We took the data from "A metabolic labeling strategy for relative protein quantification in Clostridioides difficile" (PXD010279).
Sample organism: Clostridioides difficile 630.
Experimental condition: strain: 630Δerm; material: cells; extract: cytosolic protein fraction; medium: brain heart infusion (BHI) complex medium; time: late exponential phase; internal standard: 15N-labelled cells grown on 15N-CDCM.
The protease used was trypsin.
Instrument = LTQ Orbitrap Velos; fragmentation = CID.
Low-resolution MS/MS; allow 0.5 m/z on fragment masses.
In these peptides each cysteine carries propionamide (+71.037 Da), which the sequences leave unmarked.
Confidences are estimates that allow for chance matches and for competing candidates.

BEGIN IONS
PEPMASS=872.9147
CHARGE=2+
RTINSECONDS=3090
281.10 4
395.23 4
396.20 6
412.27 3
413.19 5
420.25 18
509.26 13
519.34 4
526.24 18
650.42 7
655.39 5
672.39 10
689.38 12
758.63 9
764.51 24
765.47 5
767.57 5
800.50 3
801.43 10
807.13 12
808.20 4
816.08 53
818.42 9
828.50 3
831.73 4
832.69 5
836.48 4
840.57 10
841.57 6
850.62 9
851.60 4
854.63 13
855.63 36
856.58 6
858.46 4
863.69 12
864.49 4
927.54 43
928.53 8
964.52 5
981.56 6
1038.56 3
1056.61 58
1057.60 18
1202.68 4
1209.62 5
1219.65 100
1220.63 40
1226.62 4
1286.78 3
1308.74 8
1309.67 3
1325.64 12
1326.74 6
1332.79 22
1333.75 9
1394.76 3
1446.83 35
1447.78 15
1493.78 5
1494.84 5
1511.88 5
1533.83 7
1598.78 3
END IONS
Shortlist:
- NPSNLYEYNMVSVSK (0.99)
Elemental formula: C76H117N19O26S
Calculated mass: 1743.8138 Da
Error: +0.6 ppm
Bond coverage: 13 of 14
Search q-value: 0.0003
Taxon: Clostridioides difficile
Neutral mass: 1743.815 Da
Residues the ladder does not order: S12-V13
Fragment ions: y4+ at 420.25, y5+ at 519.34, y6+ at 650.42, y7+ at 764.51, y8+ at 927.54, y9+ at 1056.61, y10+ at 1219.65, y11+ at 1332.79, y12+ at 1446.83, y13+ at 1533.83, y13++ at 767.57, y14++ at 816.08, b4+ at 413.19, b5+ at 526.24, b6+ at 689.38, b7+ at 818.42, b8+ at 981.56, b10+ at 1226.62, b11+ at 1325.64, b13+ at 1511.88, b14+ at 1598.78, y9-H2O+ at 1038.56, y10-NH3+ at 1202.68, y13-H2O++ at 758.63, y14-H2O++ at 807.13, b3-H2O+ at 281.10, b4-H2O+ at 395.23, b4-NH3+ at 396.20, b5-NH3+ at 509.26, b6-NH3+ at 672.39, b7-H2O+ at 800.50, b7-NH3+ at 801.43, b8-NH3+ at 964.52, b10-NH3+ at 1209.62, b11-NH3+ at 1308.74, b12-H2O+ at 1394.76, b13-H2O+ at 1493.78, b13-NH3+ at 1494.84, p-H2O++ at 863.69, y7+ isotope at 765.47, y8+ isotope at 928.53, y9+ isotope at 1057.60, y10+ isotope at 1220.63, b11-NH3+ isotope at 1309.67, b11+ isotope at 1326.74, y11+ isotope at 1333.75, y12+ isotope at 1447.78